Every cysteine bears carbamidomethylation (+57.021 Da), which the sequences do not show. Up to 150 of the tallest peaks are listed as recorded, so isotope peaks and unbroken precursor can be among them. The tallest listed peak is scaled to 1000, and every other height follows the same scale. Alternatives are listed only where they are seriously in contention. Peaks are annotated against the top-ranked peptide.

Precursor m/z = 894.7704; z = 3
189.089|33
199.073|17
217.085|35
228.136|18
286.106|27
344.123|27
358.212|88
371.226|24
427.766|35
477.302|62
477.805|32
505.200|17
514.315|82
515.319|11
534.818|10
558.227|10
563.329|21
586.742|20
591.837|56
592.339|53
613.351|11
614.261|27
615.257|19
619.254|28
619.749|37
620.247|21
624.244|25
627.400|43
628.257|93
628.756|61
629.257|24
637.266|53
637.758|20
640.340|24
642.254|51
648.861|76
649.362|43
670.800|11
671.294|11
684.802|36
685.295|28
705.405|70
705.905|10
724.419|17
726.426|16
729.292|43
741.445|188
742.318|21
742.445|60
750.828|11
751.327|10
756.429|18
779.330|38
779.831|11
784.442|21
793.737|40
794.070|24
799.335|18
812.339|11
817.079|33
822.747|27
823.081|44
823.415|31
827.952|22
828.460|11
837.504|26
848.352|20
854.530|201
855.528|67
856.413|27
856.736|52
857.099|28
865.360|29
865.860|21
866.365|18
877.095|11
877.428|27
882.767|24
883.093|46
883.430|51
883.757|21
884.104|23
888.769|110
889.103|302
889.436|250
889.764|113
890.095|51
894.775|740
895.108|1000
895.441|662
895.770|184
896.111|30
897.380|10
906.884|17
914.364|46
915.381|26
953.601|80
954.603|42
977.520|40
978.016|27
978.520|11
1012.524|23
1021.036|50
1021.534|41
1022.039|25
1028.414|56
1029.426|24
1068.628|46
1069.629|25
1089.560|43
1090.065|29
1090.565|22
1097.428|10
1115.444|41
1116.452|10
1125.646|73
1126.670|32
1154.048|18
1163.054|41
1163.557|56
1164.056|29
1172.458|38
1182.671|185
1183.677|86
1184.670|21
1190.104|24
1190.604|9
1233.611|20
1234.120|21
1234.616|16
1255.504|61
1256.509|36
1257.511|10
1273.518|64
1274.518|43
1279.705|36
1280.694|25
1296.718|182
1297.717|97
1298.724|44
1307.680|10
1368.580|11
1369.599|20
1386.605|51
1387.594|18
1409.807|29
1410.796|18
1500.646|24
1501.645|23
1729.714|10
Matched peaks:
358.212  y3
514.315  y4
627.400  y5
741.445  y6
371.226  y6++
854.530  y7
427.766  y7++
953.601  y8
477.302  y8++
1068.628  y9
534.818  y9++
1125.646  y10
563.329  y10++
1182.671  y11
591.837  y11++
1296.718  y12
648.861  y12++
1409.807  y13
705.405  y13++
784.442  y15++
827.952  y16++
977.520  y19++
1021.036  y20++
1089.560  y21++
1190.104  y24++
793.737  y24+++
1233.611  y25++
822.747  y25+++
217.085  b2
505.200  b6
642.254  b7
729.292  b8
914.364  b10
1028.414  b11
1115.444  b12
558.227  b12++
1172.458  b13
586.742  b13++
1273.518  b14
637.266  b14++
1386.605  b15
1500.646  b16
750.828  b16++
779.330  b17++
1729.714  b19
865.360  b19++
1163.054  b24++
724.419  y6-NH3
837.504  y7-NH3
1012.524  y20-NH3++
199.073  b2-H2O
286.106  b3-H2O
624.244  b7-H2O
1097.428  b12-H2O
1255.504  b14-H2O
628.257  b14-H2O++
1368.580  b15-H2O
684.802  b15-H2O++
685.295  b15-NH3++
742.318  b16-NH3++
799.335  b18-NH3++
1154.048  b24-H2O++
189.089  a2
614.261  a7
888.769  p-H2O+++
889.103  p-NH3+++
894.775  p+++
228.136  LN internal
344.123  NGGD internal
477.805  y8++ iso1
515.319  y4 iso1
592.339  y11++ iso1
628.756  b14-H2O++ iso1
629.257  b14-H2O++ iso2
649.362  y12++ iso1
705.905  y13++ iso1
742.445  y6 iso1
751.327  b16++ iso1
779.831  b17++ iso1
794.070  y24+++ iso1
823.081  y25+++ iso1
823.415  y25+++ iso2
828.460  y16++ iso1
855.528  y7 iso1
865.860  b19++ iso1
866.365  b19++ iso2
889.436  p-NH3+++ iso1
889.764  p-NH3+++ iso2
890.095  p-NH3+++ iso3
895.108  p+++ iso1
895.441  p+++ iso2
895.770  p+++ iso3
954.603  y8 iso1
978.016  y19++ iso1
978.520  y19++ iso2
1021.534  y20++ iso1
1022.039  y20++ iso2
1029.426  b11 iso1
1069.629  y9 iso1
1090.065  y21++ iso1
1090.565  y21++ iso2
1116.452  b12 iso1
1163.557  b24++ iso1
1164.056  b24++ iso2
1183.677  y11 iso1
1184.670  y11 iso2
1190.604  y24++ iso1
1234.120  y25++ iso1
1234.616  y25++ iso2
1256.509  b14-H2O iso1
1257.511  b14-H2O iso2
1274.518  b14 iso1
1297.717  y12 iso1
1298.724  y12 iso2
1501.645  b16 iso1
Match: N[Deamidated]TSGGSHSGQNSGTLNGGDVINLRPNK [0.99]
Modifications: deamidation on N1 | Calculated mass: 2681.2753 Da | Explained intensity: 90% | Bonds covered: 20 of 26 | Organism: Homo sapiens | Measured neutral mass: 2681.289 Da | Residues the ladder does not order: N1-T2, G4-S6, G9-Q10, P25-K27

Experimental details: The sample under study is from Homo sapiens. Frag. method: HCD.